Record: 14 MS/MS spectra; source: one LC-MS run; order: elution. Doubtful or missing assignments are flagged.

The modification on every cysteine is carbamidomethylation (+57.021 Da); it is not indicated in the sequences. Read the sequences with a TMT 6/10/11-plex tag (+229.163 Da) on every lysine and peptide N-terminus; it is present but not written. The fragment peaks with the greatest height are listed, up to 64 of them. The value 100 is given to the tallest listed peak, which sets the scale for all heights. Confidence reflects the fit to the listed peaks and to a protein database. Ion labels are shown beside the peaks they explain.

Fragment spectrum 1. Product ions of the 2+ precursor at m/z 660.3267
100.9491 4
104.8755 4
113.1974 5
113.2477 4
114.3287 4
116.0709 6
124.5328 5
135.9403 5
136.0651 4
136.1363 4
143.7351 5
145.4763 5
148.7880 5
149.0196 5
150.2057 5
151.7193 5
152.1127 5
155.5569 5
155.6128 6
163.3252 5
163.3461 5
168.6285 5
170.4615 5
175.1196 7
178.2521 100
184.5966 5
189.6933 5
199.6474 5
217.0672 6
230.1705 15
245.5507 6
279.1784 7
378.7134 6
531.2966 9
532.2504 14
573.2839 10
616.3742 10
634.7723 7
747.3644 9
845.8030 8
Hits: none found

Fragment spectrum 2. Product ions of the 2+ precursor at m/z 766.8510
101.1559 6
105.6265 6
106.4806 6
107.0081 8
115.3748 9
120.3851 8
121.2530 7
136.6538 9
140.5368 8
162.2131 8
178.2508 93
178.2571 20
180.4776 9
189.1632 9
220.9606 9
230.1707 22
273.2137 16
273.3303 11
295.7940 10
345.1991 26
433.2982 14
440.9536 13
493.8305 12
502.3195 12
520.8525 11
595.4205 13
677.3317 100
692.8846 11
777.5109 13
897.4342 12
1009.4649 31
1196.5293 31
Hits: unidentified

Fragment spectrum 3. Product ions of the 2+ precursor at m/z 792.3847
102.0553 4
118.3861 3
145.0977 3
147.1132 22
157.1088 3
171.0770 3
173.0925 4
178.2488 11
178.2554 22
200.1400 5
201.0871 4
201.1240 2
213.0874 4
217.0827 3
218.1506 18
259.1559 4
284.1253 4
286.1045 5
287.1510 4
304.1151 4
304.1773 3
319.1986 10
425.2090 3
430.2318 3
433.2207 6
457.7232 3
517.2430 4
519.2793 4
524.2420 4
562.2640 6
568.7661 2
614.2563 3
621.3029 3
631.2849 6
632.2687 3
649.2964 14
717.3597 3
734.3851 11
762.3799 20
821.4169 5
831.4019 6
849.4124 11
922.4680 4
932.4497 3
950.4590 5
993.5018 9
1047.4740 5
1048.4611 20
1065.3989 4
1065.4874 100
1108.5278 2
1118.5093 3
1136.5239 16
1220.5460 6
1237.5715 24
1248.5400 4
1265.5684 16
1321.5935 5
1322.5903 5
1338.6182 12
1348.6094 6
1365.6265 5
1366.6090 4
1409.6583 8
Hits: unassigned

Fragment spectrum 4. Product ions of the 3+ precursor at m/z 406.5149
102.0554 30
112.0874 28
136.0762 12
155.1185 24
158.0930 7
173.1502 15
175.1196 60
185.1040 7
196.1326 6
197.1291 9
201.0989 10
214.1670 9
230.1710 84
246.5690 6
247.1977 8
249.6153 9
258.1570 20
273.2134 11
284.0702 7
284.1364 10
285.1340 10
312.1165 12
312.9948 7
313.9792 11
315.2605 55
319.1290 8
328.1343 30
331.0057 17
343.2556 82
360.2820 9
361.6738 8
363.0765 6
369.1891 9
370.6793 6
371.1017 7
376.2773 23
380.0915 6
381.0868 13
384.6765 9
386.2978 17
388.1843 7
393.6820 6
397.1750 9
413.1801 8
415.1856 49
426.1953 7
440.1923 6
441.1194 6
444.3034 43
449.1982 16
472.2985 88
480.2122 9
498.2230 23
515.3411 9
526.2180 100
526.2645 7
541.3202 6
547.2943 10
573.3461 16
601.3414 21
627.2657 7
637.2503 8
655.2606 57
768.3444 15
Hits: no reliable match

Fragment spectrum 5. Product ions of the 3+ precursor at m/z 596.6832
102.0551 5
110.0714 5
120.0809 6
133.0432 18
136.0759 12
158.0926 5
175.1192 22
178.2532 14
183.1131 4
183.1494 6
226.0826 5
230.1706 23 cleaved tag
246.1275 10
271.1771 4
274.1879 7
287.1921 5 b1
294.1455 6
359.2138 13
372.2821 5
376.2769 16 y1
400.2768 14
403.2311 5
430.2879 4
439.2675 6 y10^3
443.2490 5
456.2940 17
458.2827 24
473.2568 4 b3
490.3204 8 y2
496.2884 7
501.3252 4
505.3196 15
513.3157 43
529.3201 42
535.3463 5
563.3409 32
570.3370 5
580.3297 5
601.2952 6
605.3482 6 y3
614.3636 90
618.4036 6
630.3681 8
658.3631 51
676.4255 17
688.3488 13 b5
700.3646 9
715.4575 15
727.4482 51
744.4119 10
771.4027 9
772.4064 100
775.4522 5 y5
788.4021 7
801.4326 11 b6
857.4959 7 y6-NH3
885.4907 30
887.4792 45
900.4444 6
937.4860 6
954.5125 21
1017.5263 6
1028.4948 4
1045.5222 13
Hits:
- GADNTLIVGIDNK - 90%
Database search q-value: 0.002
Source protein: Type I restriction enzyme endonuclease subunit (Dhaf_3955, B8FSI0)
Order not shown by the fragments: A2-D3, N4-T5, I7-V8, G9-I10

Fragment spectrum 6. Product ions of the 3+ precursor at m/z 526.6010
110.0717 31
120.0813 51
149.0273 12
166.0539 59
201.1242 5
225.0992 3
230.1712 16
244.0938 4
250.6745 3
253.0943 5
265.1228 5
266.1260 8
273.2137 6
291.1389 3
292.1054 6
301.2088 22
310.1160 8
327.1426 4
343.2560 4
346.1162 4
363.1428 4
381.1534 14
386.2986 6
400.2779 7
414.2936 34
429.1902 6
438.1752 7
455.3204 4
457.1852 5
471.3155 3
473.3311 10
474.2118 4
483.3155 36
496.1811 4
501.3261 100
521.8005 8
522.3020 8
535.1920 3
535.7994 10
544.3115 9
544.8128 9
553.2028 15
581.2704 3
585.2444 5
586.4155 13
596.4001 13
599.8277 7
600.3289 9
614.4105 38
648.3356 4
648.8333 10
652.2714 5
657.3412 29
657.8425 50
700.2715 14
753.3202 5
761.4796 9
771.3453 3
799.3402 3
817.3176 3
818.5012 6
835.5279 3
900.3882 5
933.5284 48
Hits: no confident match

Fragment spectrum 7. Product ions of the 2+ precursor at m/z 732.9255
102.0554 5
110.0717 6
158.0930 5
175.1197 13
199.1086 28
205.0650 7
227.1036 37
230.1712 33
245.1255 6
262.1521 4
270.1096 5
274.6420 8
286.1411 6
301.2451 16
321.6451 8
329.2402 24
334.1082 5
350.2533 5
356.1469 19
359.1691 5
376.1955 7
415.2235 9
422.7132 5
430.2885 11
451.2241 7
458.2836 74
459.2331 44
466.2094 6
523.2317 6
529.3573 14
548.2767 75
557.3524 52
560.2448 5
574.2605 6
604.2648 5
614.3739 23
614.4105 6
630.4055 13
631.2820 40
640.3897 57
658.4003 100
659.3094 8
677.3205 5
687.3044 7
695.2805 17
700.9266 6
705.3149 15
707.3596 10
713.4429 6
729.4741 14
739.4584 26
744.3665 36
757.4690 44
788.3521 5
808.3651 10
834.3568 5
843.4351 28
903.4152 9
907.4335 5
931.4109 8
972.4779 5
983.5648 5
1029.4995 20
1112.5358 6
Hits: no reliable match

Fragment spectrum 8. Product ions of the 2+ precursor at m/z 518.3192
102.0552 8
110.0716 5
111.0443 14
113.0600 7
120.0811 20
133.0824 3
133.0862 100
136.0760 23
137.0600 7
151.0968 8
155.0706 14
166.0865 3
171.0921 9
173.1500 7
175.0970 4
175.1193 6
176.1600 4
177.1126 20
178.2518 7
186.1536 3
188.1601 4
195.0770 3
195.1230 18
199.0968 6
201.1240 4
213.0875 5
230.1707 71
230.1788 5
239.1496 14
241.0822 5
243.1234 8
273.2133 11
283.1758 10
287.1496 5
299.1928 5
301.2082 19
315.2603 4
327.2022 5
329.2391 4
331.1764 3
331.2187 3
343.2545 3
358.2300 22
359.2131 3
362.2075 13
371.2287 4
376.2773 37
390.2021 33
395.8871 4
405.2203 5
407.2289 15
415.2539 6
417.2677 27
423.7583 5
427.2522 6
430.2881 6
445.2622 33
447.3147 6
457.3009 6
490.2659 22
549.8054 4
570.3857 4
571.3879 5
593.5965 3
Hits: no peptide assigned

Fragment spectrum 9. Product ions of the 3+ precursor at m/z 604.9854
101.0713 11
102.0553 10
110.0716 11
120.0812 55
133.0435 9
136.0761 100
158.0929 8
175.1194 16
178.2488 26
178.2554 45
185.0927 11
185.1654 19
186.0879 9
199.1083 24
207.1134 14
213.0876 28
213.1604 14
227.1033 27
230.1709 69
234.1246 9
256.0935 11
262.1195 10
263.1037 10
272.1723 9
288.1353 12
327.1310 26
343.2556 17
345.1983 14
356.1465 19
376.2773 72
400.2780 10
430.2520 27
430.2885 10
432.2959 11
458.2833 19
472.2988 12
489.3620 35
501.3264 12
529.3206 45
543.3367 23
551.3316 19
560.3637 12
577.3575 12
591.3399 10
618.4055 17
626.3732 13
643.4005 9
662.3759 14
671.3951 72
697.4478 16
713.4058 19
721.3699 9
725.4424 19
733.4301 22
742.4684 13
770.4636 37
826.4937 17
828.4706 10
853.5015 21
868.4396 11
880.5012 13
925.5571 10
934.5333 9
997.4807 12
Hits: no confident match
Seems to contain ions of: AEIQVYFDELK (3+, m/z 605.01): y1 376.2773, b2 430.2520, y2 489.3620, b3 543.3367, y3 618.4055, b4 671.3951, y4 733.4301, b5 770.4636, y5 880.5012

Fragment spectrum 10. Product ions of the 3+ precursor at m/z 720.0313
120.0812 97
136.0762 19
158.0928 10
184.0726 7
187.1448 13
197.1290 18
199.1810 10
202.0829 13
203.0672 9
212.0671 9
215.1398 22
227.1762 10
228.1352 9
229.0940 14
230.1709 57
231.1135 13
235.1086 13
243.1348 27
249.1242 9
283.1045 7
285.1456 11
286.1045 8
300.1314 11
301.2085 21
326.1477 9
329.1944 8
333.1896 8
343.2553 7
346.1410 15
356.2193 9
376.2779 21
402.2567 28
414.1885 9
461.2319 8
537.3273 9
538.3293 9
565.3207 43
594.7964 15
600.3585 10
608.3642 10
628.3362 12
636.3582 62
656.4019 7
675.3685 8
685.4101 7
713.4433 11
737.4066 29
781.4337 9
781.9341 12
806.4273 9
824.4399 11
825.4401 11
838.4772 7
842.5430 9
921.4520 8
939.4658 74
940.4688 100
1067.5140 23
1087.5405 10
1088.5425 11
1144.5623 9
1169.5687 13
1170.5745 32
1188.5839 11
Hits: unknown

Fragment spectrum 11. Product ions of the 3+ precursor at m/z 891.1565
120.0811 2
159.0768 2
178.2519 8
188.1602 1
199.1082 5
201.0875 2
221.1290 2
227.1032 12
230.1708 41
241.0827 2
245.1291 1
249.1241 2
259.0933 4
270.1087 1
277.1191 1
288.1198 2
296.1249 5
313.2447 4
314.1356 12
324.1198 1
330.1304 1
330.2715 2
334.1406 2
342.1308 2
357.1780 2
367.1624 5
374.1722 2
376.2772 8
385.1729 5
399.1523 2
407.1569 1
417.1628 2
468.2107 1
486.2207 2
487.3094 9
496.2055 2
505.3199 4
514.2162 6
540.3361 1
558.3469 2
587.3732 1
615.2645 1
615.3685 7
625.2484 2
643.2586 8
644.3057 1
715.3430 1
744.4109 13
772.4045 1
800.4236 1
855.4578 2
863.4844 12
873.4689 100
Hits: no confident match

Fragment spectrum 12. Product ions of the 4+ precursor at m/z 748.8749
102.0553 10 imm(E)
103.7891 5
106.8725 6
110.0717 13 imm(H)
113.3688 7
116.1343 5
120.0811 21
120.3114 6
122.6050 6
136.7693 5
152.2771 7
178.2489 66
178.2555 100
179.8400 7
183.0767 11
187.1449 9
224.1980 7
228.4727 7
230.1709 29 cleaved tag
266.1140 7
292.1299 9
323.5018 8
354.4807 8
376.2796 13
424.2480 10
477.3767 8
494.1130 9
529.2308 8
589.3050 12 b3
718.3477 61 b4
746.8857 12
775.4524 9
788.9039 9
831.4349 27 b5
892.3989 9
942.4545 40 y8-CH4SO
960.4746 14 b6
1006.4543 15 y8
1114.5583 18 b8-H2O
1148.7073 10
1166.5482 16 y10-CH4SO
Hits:
- TEEELEATIQYLLSHPEEIESM(ox)R - 60%

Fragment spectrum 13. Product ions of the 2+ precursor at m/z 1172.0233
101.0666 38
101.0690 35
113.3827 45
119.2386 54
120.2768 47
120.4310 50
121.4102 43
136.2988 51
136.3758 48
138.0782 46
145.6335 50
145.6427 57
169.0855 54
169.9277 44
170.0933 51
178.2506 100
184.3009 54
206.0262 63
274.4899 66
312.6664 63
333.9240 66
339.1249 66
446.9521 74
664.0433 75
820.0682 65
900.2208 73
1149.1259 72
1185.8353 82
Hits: no reliable match

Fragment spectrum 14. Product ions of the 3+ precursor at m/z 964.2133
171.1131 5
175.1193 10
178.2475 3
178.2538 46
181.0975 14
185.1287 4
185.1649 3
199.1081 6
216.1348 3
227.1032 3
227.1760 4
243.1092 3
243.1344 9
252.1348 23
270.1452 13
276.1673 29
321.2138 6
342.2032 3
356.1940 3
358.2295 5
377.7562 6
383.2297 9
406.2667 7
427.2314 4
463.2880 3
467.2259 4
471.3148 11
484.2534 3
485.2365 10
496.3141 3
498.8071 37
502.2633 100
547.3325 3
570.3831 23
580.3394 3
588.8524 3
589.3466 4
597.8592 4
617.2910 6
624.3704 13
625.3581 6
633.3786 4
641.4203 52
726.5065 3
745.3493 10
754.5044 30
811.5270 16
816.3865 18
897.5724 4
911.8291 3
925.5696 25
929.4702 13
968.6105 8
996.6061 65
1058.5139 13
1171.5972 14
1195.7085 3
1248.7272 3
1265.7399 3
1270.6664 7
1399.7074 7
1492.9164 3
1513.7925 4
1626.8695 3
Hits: none found

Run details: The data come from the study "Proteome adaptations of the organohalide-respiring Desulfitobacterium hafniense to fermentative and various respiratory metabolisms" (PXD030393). The sample comes from Desulfitobacterium hafniense DCB-2. Experimental condition: strain: DCB-2; material: cells; extract: OFF-Gel peptide fraction; fraction: 01. Digestion: trypsin. Measured on Orbitrap Fusion Lumos (HCD).